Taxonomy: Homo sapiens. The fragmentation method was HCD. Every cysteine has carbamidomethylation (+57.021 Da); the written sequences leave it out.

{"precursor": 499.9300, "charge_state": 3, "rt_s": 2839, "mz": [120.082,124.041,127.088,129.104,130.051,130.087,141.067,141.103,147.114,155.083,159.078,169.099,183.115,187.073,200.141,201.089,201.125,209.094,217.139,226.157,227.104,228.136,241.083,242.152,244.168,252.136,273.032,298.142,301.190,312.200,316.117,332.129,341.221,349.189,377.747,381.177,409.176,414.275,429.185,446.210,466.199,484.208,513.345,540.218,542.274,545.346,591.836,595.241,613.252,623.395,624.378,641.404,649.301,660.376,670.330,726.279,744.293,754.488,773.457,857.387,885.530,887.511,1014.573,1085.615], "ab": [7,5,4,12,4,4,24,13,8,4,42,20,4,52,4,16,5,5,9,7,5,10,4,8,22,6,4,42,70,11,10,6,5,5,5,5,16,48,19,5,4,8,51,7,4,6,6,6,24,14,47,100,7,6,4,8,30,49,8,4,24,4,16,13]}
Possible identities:
#1 GEEPAEMIQVLGPK (0.99)
PTMs: none
Share of listed intensity explained: 83%
Cleavages seen: 12 of 13
Neutral mass: 1496.768 Da
Order not shown by the fragments: G1-E2
Matched peaks: y(1) = 147.114, y(2) = 244.168, y(3) = 301.190, y(4) = 414.275, y(5) = 513.345, y(6) = 641.404, y(7) = 754.488, y(7)++ = 377.747, y(8) = 885.530, y(9) = 1014.573, y(10) = 1085.615, y(11)++ = 591.836, b(2) = 187.073, b(3) = 316.117, b(5) = 484.208, b(6) = 613.252, b(7) = 744.293, y(1)-H2O = 129.104, y(1)-NH3 = 130.087, y(2)-H2O = 226.157, y(6)-NH3 = 624.378, b(5)-H2O = 466.199, b(6)-H2O = 595.241, b(7)-H2O = 726.279, a(2) = 159.078, int(GP-CO) = 127.088, int(PA-CO) = 141.103, int(GP) = 155.083, int(PA) = 169.099, int(QV-CO) = 200.141, int(AE) = 201.089, int(EP-H2O) = 209.094, int(EP) = 227.104, int(QV) = 228.136, int(IQ) = 242.152, int(EPA) = 298.142, int(AEM) = 332.129, int(IQV) = 341.221, int(PAEM) = 429.185, int(PAEMIQ) = 670.330